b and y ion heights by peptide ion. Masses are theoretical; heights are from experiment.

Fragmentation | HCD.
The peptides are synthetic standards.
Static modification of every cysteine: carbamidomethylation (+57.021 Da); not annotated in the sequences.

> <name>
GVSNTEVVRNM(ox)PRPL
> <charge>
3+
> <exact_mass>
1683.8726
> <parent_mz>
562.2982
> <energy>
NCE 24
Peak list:
[132.1019,123] (y1)
[157.0972,2134] (b2)
[229.1547,40] (y2)
[244.1292,466] (b3)
[358.1721,108] (b4)
[450.2476,389] (y7++)
[459.2198,139] (b5)
[482.3085,170] (y4)
[499.7818,598] (y8++)
[549.3160,1037] (y9++)
[588.2624,41] (b6)
[602.2930,33] (b11++)
[613.8373,1506] (y10++)
[650.8193,34] (b12++)
[664.3612,2158] (y11++)
[721.3826,1649] (y12++)
[743.3868,77] (y6)
[764.8987,9999] (y13++)
[777.3963,93] (b14++)
[786.3992,62] (b8)

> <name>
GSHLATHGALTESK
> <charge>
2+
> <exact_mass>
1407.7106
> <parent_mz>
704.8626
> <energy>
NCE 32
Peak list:
[147.1128,759] (y1)
[234.1448,2169] (y2)
[282.1197,5541] (b3)
[363.1874,645] (y3)
[381.1881,213] (b8++)
[395.2037,1954] (b4)
[416.7067,568] (b9++)
[464.2351,1004] (y4)
[466.2408,1224] (b5)
[473.2487,463] (b10++)
[523.7725,333] (b11++)
[564.3064,341] (y11++)
[567.2885,793] (b6)
[577.3192,451] (y5)
[588.2938,499] (b12++)
[631.8098,282] (b13++)
[632.8359,1659] (y12++)
[648.3563,490] (y6)
[676.3519,564] (y13++)
[704.3475,1283] (b7)
[705.3777,9999] (y7)
[761.3689,317] (b8)
[832.4060,983] (b9)
[842.4366,1467] (y8)
[943.4843,2287] (y9)
[945.4901,796] (b10)
[1014.5214,3996] (y10)
[1046.5377,299] (b11)
[1127.6055,1858] (y11)
[1175.5803,336] (b12)

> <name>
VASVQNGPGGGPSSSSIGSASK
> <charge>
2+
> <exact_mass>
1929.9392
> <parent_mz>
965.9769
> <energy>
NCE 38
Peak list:
[147.1128,2178] (y1)
[171.1128,6147] (b2)
[234.1448,4797] (y2)
[258.1448,6996] (b3)
[305.1819,2549] (y3)
[392.2140,2610] (y4)
[449.2354,9999] (y5)
[562.3195,3337] (y6)
[638.3124,1340] (y15++)
[649.3515,3379] (y7)
[736.3835,2876] (y8)
[823.4156,2182] (y9)
[910.4476,906] (y10)
[1007.5004,3942] (y11)
[1021.5061,978] (b12)
[1064.5219,2849] (y12)
[1121.5433,1741] (y13)
[1178.5648,1610] (y14)
[1275.6176,3091] (y15)
[1332.6390,2173] (y16)

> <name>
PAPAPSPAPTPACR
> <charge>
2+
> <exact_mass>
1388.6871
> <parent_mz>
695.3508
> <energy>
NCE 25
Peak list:
[169.0972,815] (b2)
[175.1190,32] (y1)
[266.1499,398] (b3)
[337.1870,1922] (b4)
[434.2398,87] (b5)
[435.2185,349] (y8++)
[478.7346,36] (y9++)
[503.2395,200] (y4)
[521.2719,448] (b6)
[527.2609,2546] (y10++)
[562.7795,234] (y11++)
[611.3058,9999] (y12++)
[646.8244,1117] (y13++)
[689.3617,211] (b8)
[701.3399,541] (y6)
[772.3770,68] (y7)
[869.4298,1043] (y8)
[887.4622,110] (b10)
[956.4619,250] (y9)
[1053.5146,3379] (y10)
[1124.5518,215] (y11)
[1215.5826,36] (b13)
[1221.6045,521] (y12)
[1292.6416,34] (y13)

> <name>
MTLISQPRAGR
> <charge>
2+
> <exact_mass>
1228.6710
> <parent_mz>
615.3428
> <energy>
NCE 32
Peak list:
[175.1190,7597] (y1)
[232.1404,1482] (y2)
[233.0954,7895] (b2)
[278.6693,1838] (y5++)
[303.1775,2676] (y3)
[342.6986,1184] (y6++)
[346.1795,8617] (b3)
[386.2146,2024] (y7++)
[442.7567,3574] (y8++)
[459.2636,2627] (b4)
[499.2987,8520] (y9++)
[546.2956,1135] (b5)
[549.8226,6669] (y10++)
[556.3314,6806] (y5)
[684.3900,1793] (y6)
[771.4069,9999] (b7)
[771.4220,9999] (y7)
[884.5061,4221] (y8)
[927.5081,1511] (b8)
[997.5901,2575] (y9)
[1055.5667,3945] (b10)

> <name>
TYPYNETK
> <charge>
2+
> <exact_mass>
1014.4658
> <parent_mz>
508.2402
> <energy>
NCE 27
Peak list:
[147.1128,95] (y1)
[246.1266,19] (y4++)
[248.1605,499] (y2)
[265.1183,2416] (b2)
[362.1711,22] (b3)
[376.1847,9369] (y6++)
[377.2031,98] (y3)
[457.7163,330] (y7++)
[491.2460,504] (y4)
[654.3093,582] (y5)
[751.3621,9999] (y6)
[914.4254,45] (y7)

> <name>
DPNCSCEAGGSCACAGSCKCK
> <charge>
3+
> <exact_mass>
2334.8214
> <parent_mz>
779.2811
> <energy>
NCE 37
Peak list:
[147.1128,2500] (y1)
[307.1435,9115] (y2)
[327.1299,3081] (b3)
[435.2384,3474] (y3)
[595.2690,4101] (y4)
[701.7701,2296] (y13++)
[737.2887,2617] (y14++)
[739.3226,9999] (y6)
[810.3597,6742] (y7)
[934.3029,1957] (b8)
[970.3903,7616] (y8)
[1041.4275,5478] (y9)
[1048.3458,2661] (b10)
[1201.4581,1904] (y10)
[1402.5331,3200] (y13)

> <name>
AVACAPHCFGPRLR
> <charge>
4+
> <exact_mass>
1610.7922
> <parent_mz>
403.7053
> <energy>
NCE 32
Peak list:
[171.1128,1197] (b2)
[175.1190,842] (y1)
[242.1499,65] (b3)
[271.1821,36] (y4++)
[288.2030,157] (y2)
[299.6928,69] (y5++)
[348.1836,1199] (y8+++)
[373.2270,245] (y6++)
[380.5345,1892] (y9+++)
[404.2136,446] (y10+++)
[444.3041,23] (y3)
[453.2423,1587] (y7++)
[457.5571,375] (y11+++)
[481.2362,232] (y12+++)
[514.2590,246] (y13+++)
[521.7718,3396] (y8++)
[541.3569,94] (y4)
[570.2982,9999] (y9++)
[605.8167,4267] (y10++)
[685.8321,1084] (y11++)
[721.3506,428] (y12++)
[745.4468,247] (y6)
[905.4774,417] (y7)
[1042.5364,73] (y8)

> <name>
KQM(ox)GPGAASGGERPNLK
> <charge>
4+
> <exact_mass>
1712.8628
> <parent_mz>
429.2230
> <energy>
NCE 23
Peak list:
[147.1128,346] (y1)
[202.6017,510] (b3++)
[231.1125,414] (b4++)
[257.1608,101] (b2)
[260.1969,106] (y2)
[279.6389,148] (b5++)
[308.1496,574] (b6++)
[319.8419,577] (y9+++)
[343.5210,558] (y10+++)
[343.6682,929] (b7++)
[367.2000,237] (y11+++)
[378.7218,44] (y6++)
[379.1867,270] (b8++)
[404.1962,380] (b3)
[407.2325,453] (y7++)
[418.5581,2154] (y13+++)
[422.7027,109] (b9++)
[435.7432,3264] (y8++)
[437.5652,554] (y14+++)
[461.2177,4218] (b4)
[471.2926,146] (y4)
[479.2592,9999] (y9++)
[486.5770,204] (y15+++)
[514.7778,8778] (y10++)
[523.2597,159] (b16+++)
[529.2632,45] (y16+++)
[550.2964,3398] (y11++)
[578.8071,9325] (y12++)
[615.2919,2304] (b6)
[627.3335,765] (y13++)
[655.8442,225] (y14++)
[686.3290,1992] (b7)
[727.8439,33] (b15++)
[756.4363,29] (y6)
[757.3661,321] (b8)
[813.4577,82] (y7)
[870.4792,249] (y8)
[957.5112,171] (y9)
[1028.5483,49] (y10)

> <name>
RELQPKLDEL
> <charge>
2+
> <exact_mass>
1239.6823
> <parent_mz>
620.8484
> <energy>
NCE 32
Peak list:
[132.1019,193] (y1)
[261.1445,248] (y2)
[286.1510,291] (b2)
[312.6768,120] (b5++)
[376.1714,215] (y3)
[376.7243,275] (b6++)
[399.2350,848] (b3)
[433.2664,2971] (b7++)
[489.2555,168] (y4)
[490.7798,3774] (b8++)
[527.2936,9999] (b4)
[555.3011,1365] (b9++)
[617.3505,259] (y5)
[624.3464,579] (b5)
[714.4033,1688] (y6)
[752.4413,3664] (b6)
[865.5254,1025] (b7)
[980.5524,756] (b8)
[1109.5950,109] (b9)

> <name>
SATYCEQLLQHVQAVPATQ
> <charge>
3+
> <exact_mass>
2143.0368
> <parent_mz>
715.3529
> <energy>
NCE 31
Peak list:
[147.0764,9999] (y1)
[159.0764,2040] (b2)
[248.1241,7157] (y2)
[260.1241,2036] (b3)
[416.2140,4646] (y4)
[423.1874,511] (b4)
[515.2824,351] (y5)
[666.3061,398] (b11++)
[779.8696,619] (b13++)
[815.3881,1225] (b14++)
[840.3193,684] (b7)
[953.4033,780] (b8)
[1430.6732,554] (b12)
[1728.8374,723] (b15)